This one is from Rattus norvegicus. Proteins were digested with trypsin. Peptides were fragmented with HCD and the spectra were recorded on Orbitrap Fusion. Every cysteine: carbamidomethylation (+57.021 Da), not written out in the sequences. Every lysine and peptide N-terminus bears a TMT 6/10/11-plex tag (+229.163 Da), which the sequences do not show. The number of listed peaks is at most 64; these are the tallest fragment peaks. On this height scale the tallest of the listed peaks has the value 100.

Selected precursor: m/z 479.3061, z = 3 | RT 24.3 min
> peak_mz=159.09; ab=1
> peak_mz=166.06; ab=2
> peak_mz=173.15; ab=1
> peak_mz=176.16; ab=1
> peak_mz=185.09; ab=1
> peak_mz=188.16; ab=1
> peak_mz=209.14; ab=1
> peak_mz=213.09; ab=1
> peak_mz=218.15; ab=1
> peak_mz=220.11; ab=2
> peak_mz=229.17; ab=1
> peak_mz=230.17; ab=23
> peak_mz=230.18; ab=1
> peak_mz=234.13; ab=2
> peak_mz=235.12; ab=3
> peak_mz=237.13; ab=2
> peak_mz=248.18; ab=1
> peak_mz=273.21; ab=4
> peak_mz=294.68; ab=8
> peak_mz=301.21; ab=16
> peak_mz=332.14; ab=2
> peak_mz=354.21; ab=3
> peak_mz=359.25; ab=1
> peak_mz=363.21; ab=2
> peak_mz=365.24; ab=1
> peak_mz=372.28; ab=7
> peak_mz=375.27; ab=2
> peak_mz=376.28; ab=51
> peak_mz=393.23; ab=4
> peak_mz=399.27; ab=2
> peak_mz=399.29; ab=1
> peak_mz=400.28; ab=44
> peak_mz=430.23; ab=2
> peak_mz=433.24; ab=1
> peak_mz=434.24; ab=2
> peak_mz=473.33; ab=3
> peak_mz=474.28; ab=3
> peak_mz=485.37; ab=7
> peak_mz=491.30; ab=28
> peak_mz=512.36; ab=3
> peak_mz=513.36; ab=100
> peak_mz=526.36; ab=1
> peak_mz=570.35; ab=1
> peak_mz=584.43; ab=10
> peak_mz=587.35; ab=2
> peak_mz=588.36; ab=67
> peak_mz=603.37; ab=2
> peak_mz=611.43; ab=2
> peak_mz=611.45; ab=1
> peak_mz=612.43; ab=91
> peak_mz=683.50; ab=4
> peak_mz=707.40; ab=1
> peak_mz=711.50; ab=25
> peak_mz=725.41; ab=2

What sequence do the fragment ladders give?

The neutral mass is 1434.896 Da for the 3+ precursor at m/z 479.3061.

y ions read from the C-terminal end; the starting point is water plus a proton (19.018):
y1 376.28: +357.26 = K(+229.16)
y2 491.30: +115.02 = D
y3 588.36: +97.06 = P
y4 725.41: +137.05 = H
Subtract the last y ion from the whole peptide (MH+): 710.49 = a gap that this step does not resolve

We read the b series from the N-terminus, starting from a proton (1.007):
b1 301.21: +300.20 = A with the terminal +229.16
b2 400.28: +99.07 = V
b3 513.36: +113.08 = L/I
b4 612.43: +99.07 = V
b5 711.50: +99.07 = V

The match is the peptide AVLVVHPDK. Its calculated mass is 1434.896 Da. These steps cannot tell L from I.

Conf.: 0.99
Identified fragments: 185.09 -> PD-CO internal | 209.14 -> VH-CO internal | 213.09 -> PD internal | 230.17 -> whole tag | 235.12 -> HP internal | 237.13 -> VH internal | 273.21 -> a1 | 294.68 -> y3 2+ | 301.21 -> b1 | 354.21 -> y4-H2O 2+ | 359.25 -> y1-NH3 | 363.21 -> y4 2+ | 372.28 -> a2 | 376.28 -> y1 | 400.28 -> b2 | 474.28 -> y2-NH3 | 485.37 -> a3 | 491.30 -> y2 | 513.36 -> b3 | 570.35 -> y3-H2O | 584.43 -> a4 | 588.36 -> y3 | 612.43 -> b4 | 683.50 -> a5 | 707.40 -> y4-H2O | 711.50 -> b5 | 725.41 -> y4